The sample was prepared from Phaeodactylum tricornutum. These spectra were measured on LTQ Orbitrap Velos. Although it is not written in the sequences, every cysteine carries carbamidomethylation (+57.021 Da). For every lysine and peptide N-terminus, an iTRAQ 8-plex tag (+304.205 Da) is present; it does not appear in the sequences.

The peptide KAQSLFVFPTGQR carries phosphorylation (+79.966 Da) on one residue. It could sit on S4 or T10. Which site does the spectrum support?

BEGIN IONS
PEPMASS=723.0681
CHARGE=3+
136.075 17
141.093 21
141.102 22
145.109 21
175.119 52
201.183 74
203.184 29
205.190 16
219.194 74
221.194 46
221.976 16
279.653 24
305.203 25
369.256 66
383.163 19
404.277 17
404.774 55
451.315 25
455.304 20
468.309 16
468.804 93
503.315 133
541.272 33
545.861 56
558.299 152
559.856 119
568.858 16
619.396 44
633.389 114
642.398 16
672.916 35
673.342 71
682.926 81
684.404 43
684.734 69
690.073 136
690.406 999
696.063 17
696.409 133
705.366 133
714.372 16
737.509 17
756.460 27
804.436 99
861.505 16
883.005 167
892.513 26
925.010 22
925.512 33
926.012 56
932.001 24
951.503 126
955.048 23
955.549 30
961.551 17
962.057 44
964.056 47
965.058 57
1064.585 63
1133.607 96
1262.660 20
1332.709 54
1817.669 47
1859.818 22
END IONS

Looking at y5 at 558.299, y6 at 705.366 and y8 at 951.503, the match is with S4, not with T10. KAQS[Phospho]LFVFPTGQR, modified at S4.

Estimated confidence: secure
Ions assigned:
690.406  prec-98^3
558.299  y5
503.315  b4-98^2
705.366  y6
951.503  y8
559.856  b5-98^2
633.389  b6-98^2
804.436  y7
1133.607  y10-98
468.804  b3^2
682.926  b7-98^2
369.256  b1^2
1064.585  y9
404.774  b2^2
1332.709  y12-98
175.119  y1
541.272  y5-17
756.460  b8-98^2
279.653  y5^2
737.509  b1